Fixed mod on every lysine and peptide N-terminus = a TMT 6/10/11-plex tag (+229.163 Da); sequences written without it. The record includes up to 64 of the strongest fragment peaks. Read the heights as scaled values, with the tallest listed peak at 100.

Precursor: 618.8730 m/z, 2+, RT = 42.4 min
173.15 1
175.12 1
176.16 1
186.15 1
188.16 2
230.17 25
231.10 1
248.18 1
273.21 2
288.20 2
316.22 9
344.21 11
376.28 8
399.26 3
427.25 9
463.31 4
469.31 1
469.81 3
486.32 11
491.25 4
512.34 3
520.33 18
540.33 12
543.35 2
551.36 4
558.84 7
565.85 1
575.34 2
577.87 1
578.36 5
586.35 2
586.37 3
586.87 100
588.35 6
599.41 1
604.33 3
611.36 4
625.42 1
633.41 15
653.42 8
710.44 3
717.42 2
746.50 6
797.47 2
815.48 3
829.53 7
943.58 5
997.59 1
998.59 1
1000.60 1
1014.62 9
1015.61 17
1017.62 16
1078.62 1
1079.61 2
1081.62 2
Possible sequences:
* NM(ox)IIGSK - 99%
PTMs: oxidation on M2; Calculated monoisotopic mass: 1235.7313 Da; Explained intensity: 65%; Bond coverage: 6 of 6; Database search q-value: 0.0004; Protein: Phosphoglucomutase 1 (Pgm1, Q9VUY9); Protein's organism: Drosophila melanogaster; Measured neutral mass: 1235.731 Da; Order taken from the database: none
Identified fragments: 230.17 = tag ion, 316.22 = a1, 344.21 = b1, 376.28 = y1, 427.25 = b2-CH4SO, 463.31 = y2, 491.25 = b2, 520.33 = y3, 540.33 = b3-CH4SO, 586.87 = precursor-CH4SO 2+, 604.33 = b3, 633.41 = y4, 653.42 = b4-CH4SO, 710.44 = b5-CH4SO, 717.42 = b4, 746.50 = y5, 797.47 = b6-CH4SO, 829.53 = y6-CH4SO

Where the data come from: This one is from Drosophila melanogaster. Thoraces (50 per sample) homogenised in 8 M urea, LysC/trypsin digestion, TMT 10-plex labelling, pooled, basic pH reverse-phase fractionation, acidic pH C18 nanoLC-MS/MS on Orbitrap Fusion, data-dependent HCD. Sample conditions: run type: fraction series; strain: w1118; material: thorax (skeletal muscle), male; mixed conditions: age 1 week and 8 weeks; fraction: 8. Peptides were generated by digestion with trypsin. Run on Orbitrap Fusion, fragmented with HCD.